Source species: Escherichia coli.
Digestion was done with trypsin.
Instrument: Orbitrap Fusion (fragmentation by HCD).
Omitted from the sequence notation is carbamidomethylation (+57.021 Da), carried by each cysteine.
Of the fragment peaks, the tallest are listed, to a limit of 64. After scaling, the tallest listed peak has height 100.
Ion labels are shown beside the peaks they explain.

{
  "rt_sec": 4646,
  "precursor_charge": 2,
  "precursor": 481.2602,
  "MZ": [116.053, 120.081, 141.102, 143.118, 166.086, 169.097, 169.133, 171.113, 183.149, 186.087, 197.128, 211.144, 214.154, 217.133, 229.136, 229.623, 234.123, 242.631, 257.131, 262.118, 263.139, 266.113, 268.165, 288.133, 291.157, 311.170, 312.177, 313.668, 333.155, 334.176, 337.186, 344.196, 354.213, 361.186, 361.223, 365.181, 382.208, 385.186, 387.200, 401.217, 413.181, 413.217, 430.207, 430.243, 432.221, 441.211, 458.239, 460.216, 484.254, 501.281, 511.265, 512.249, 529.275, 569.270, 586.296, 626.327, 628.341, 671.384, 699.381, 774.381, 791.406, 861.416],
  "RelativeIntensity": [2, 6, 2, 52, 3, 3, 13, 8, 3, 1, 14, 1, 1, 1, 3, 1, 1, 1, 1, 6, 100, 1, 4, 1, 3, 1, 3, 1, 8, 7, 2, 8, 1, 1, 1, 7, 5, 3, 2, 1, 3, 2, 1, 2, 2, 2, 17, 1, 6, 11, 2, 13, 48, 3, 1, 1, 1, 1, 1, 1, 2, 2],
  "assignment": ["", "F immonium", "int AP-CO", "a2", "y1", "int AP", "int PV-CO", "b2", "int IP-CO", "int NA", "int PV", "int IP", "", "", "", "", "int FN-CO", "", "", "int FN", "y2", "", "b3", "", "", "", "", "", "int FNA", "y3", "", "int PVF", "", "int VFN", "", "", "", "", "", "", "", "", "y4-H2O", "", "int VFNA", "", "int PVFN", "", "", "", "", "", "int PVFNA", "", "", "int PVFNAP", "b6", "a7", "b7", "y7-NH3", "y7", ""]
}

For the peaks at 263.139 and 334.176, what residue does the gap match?
For a gap of 71.037, the match is alanine (A), with residue mass 71.037.

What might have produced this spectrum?
GIPVFNAPF
Confidence: 0.95
Could also be: none